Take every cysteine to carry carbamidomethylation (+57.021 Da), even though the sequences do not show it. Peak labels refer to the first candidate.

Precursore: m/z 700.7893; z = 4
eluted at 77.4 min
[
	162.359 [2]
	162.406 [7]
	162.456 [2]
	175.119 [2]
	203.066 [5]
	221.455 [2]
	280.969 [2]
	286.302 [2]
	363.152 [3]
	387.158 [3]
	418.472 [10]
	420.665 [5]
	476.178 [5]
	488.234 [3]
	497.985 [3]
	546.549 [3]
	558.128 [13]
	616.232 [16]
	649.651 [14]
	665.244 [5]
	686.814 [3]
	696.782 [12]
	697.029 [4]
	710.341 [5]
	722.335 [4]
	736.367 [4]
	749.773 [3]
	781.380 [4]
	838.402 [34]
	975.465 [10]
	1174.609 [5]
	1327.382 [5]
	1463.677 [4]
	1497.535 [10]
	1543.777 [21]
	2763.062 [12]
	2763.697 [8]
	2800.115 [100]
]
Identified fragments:
  175.119 y1
  420.665 b7^2+
  476.178 b8-H2O^2+
  488.234 y7^2+
  616.232 b5
  686.814 y10^2+
  710.341 y4
  722.335 y11^2+
  749.773 b13-NH3^2+
  781.380 y5
  838.402 y6
  975.465 y7
  1497.535 b13-H2O
Call: DRDNDHSENNCASFYHGAWWYR (90%)
Elemental formula: C121H158N38O39S; Error: +0.4 ppm; Share of listed intensity explained: 29%; Precursor neutral mass: 2799.128 Da; Order not fixed by the main ion series: D1-D5, H6-S7, E8-C11, S13-Y15, W19-Y21

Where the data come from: This one is from Carassius carassius. Experimental condition: material: brain; extract: phosphopeptides (TiO2 enrichment). Digested with trypsin. The instrument used was Q Exactive.